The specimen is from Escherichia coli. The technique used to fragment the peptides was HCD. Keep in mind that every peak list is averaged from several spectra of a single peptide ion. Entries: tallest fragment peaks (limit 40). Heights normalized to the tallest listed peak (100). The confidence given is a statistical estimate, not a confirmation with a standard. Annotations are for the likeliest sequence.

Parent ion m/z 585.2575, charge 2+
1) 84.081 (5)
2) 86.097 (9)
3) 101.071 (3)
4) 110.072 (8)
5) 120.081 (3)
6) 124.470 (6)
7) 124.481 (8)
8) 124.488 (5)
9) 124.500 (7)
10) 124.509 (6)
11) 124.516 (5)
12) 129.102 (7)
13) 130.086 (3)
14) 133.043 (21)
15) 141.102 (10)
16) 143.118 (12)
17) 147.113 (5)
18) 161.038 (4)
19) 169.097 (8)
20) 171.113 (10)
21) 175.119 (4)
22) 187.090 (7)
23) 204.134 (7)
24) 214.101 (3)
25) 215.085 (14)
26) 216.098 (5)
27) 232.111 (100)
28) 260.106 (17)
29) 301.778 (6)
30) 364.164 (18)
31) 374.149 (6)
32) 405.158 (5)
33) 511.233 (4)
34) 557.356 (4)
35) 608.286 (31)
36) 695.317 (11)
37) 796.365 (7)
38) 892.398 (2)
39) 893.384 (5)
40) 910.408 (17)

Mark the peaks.
147.113 (y1), 204.134 (y2), 364.164 (y3), 511.233 (y4), 608.286 (y5), 695.317 (y6), 796.365 (y7), 910.408 (y8), 260.106 (b2), 374.149 (b3), 129.102 (y1-H2O), 130.086 (y1-NH3), 892.398 (y8-H2O), 893.384 (y8-NH3), 133.043 (a1), 232.111 (a2), 216.098 (NT internal), 405.158 (PFC[+57.0215] internal), 84.081 (imm K-NH3), 120.081 (imm F)

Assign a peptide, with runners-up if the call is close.
C[+57.0215]VNTSPFC[+57.0215]GK (0.99)

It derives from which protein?
Large ribosomal subunit assembly factor BipA (bipA, P0DTT0), residues 312 to 321.